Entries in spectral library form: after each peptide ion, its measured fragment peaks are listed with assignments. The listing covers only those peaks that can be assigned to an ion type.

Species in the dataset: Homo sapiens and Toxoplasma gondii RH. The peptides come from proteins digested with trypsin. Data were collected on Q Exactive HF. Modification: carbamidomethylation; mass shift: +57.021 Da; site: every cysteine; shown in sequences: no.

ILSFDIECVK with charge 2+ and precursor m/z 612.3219
120.0813/4 = imm F,
129.1025/3 = y1-H2O,
147.1131/2 = y1,
199.1808/9 = a2,
227.1757/3 = b2,
350.1343/3 = internal SFD,
403.1626/2 = internal IEC,
406.2130/7 = y3,
463.2213/3 = internal LSFD,
535.2523/9 = y4,
648.3430/18 = y5,
763.3681/20 = y6,
910.4286/9 = y7,
997.4670/100 = y8,
1110.5582/20 = y9
Match confidence: almost certain, 99%

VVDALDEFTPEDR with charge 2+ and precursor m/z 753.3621
120.0812/2 = imm F,
171.1495/5 = a2,
175.1195/7 = y1,
199.1444/3 = b2,
286.1397/4 = internal VDA,
290.1469/3 = y2,
300.1570/3 = internal DAL,
314.1725/11 = b3,
385.2106/4 = b4,
399.2252/2 = internal VDAL,
499.2159/5 = y4-NH3,
516.2431/20 = y4,
600.2687/6 = y5-NH3,
617.2899/22 = y5,
764.3527/33 = y6,
893.3992/50 = y7,
1008.4294/100 = y8,
1121.5114/51 = y9,
1192.5554/27 = y10,
1307.5814/86 = y11
Match confidence: almost certain, 99%

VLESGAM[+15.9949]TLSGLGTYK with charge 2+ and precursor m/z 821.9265
129.1026/5 = y1-H2O,
130.0866/2 = y1-NH3,
136.0761/4 = imm Y,
147.1131/5 = y1,
185.1652/21 = a2,
213.1602/16 = b2,
216.0981/3 = internal SGA,
292.1670/2 = y2-H2O,
310.1772/10 = y2,
315.1656/2 = internal SGLG,
342.2058/2 = b3,
363.1328/3 = internal SGAM[+15.9949],
411.2233/7 = y3,
450.2381/3 = y4-H2O,
468.2465/32 = y4,
570.3011/3 = y11-H2O²⁺,
581.3283/14 = y5,
638.3508/42 = y6,
707.3649/13 = y7-H2O,
725.3876/92 = y7,
805.3903/30 = b8,
838.4700/64 = y8,
921.5006/11 = y9-H2O,
939.5186/100 = y9,
1022.5501/54 = y10-CH4SO,
1086.5404/47 = y10,
1150.6072/75 = y12-CH4SO,
1214.6006/49 = y12,
1237.6440/99 = y13-CH4SO,
1301.6403/65 = y13,
1366.6812/62 = y14-CH4SO,
1430.6810/38 = y14
Match confidence: almost certain, 99%

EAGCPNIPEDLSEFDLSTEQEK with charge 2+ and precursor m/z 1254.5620
212.1034/4 = internal PN,
325.1874/3 = internal PNI,
372.1337/2 = internal CPN,
400.1259/1 = b4-H2O,
418.1401/2 = b4,
542.2426/2 = internal PEDLS,
611.2172/2 = b6-H2O,
629.2350/3 = b6,
634.2968/3 = y5,
666.3133/1 = internal PNIPED,
721.3345/8 = y6,
724.3026/5 = b7-H2O,
742.3183/5 = b7,
834.4210/10 = y7,
883.9094/1 = y15²⁺,
949.4448/8 = y8,
1096.5059/9 = y9,
1225.5659/4 = y10,
1312.5922/11 = y11,
1425.6752/9 = y12,
1540.6819/5 = y13,
1748.7863/13 = y15-H2O,
1766.7988/100 = y15
Match confidence: almost certain, 99%